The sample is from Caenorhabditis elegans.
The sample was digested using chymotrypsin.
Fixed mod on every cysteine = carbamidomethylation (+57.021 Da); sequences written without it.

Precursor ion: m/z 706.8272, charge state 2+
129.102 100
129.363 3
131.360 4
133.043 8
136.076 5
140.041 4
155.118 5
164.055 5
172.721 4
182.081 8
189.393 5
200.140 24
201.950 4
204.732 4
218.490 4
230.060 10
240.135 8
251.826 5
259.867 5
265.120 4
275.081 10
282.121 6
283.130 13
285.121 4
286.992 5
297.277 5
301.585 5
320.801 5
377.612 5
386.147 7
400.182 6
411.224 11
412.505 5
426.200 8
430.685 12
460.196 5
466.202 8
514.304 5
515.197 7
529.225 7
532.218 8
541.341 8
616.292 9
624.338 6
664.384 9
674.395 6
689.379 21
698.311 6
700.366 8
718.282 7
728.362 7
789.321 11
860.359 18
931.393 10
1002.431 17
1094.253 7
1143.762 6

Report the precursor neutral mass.
1411.640 Da, i.e. (m/z − 1.00728) × 2.

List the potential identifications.
CNKEDAAAAAKTY
Probability correct: 0.99

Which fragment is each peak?
y1 182.081
y2 283.130
y3 411.224
y6 624.338
b2 275.081
b4 532.218
b6 718.282
b7 789.321
b8 860.359
b8++ 430.685
b9 931.393
b9++ 466.202
b10 1002.431
b12++ 616.292
y2-H2O 265.120
b3-NH3 386.147
b4-NH3 515.197
a1 133.043
precursor-NH3++ 698.311
immonium Y 136.076